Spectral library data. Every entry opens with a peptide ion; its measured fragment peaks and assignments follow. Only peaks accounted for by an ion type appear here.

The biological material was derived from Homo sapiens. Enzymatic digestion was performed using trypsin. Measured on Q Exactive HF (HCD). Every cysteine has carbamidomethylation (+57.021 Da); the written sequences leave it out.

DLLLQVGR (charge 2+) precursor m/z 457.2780
m_z: 175.120, h: 16, ann: y1
m_z: 201.123, h: 100, ann: a2
m_z: 229.118, h: 70, ann: b2
m_z: 232.141, h: 14, ann: y2
m_z: 331.209, h: 19, ann: y3
m_z: 342.202, h: 15, ann: b3
m_z: 459.268, h: 51, ann: y4
m_z: 572.352, h: 89, ann: y5
m_z: 685.436, h: 67, ann: y6
ID confidence: secure, 99%